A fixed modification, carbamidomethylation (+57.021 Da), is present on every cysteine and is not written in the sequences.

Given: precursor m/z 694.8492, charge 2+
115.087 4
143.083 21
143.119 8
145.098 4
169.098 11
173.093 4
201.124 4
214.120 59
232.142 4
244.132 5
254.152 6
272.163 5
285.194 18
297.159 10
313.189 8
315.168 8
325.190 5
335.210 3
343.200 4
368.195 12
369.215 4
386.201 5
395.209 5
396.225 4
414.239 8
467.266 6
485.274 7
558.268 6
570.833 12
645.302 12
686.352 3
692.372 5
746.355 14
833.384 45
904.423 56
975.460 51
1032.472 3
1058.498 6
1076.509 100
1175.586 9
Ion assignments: 115.087 = a2; 143.083 = b2; 145.098 = internal TA-CO; 173.093 = internal TA; 201.124 = internal VT; 214.120 = b3; 232.142 = y2; 244.132 = internal TAA; 254.152 = internal AVT-H2O; 272.163 = internal AVT; 285.194 = a4; 313.189 = b4; 343.200 = internal AAVT; 395.209 = y3; 396.225 = b5-H2O; 414.239 = b5; 467.266 = b6-H2O; 485.274 = b6; 558.268 = y4; 645.302 = y5; 746.355 = y6; 833.384 = y7; 904.423 = y8; 975.460 = y9; 1058.498 = y10-H2O; 1076.509 = y10; 1175.586 = y11
Putative peptide: AAAVTAASTSYYGR (confidence 99%)
Modified residues: none
Elemental formula: C60H93N17O21
Mass error: +7.7 ppm
Intensity explained: 84%

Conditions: Source species: Homo sapiens. The spectra were recorded with HCD fragmentation.